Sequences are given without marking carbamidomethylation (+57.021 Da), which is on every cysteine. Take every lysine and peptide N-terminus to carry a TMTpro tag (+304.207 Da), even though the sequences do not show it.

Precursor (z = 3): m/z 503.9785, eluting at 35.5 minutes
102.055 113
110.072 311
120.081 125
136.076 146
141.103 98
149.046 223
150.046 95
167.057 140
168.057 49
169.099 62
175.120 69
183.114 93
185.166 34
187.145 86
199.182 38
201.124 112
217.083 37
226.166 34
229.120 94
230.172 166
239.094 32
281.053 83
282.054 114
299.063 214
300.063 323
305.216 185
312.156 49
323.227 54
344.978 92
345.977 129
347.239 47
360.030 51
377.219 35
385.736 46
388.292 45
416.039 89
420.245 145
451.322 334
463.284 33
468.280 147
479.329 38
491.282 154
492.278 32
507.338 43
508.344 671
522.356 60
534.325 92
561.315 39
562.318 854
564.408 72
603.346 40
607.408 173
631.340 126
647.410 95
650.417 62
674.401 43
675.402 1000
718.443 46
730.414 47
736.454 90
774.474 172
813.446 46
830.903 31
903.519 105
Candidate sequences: {"DAALVEVGK": "very high"}
Molecular formula: C55[13C]14H118N12[15N]4O20 | Precursor error: +5.1 ppm | Matched intensity: 53% | Protein match: Protein sidekick-2 (Sdk2, Q6V4S5) | Residues: 349-357 | Organism: Mus musculus | Stretches of unproven order: none
Peak annotations:
102.055 113 "imm. E"
110.072 311 "?"
120.081 125 "?"
136.076 146 "?"
141.103 98 "?"
149.046 223 "?"
150.046 95 "?"
167.057 140 "?"
168.057 49 "?"
169.099 62 "?"
175.120 69 "?"
183.114 93 "?"
185.166 34 "?"
187.145 86 "?"
199.182 38 "?"
201.124 112 "int(VE-28)"
217.083 37 "?"
226.166 34 "y1^2"
229.120 94 "int(VE)"
230.172 166 "?"
239.094 32 "?"
281.053 83 "?"
282.054 114 "?"
299.063 214 "?"
300.063 323 "?"
305.216 185 "whole tag"
312.156 49 "?"
323.227 54 "?"
344.978 92 "?"
345.977 129 "?"
347.239 47 "?"
360.030 51 "?"
377.219 35 "?"
385.736 46 "?"
388.292 45 "?"
416.039 89 "?"
420.245 145 "b1"
451.322 334 "y1"
463.284 33 "a2"
468.280 147 "?"
479.329 38 "?"
491.282 154 "b2"
492.278 32 "?"
507.338 43 "?"
508.344 671 "y2"
522.356 60 "?"
534.325 92 "a3"
561.315 39 "?"
562.318 854 "b3"
564.408 72 "?"
603.346 40 "?"
607.408 173 "y3"
631.340 126 "?"
647.410 95 "a4"
650.417 62 "?"
674.401 43 "?"
675.402 1000 "b4"
718.443 46 "y4-18"
730.414 47 "?"
736.454 90 "y4"
774.474 172 "b5"
813.446 46 "?"
830.903 31 "?"
903.519 105 "b6"

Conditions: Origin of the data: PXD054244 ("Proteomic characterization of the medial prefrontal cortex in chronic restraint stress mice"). The sample was obtained from Mus musculus. Experimental condition: material: medial prefrontal cortex. The protease here was trypsin. MS used: Orbitrap Fusion Lumos.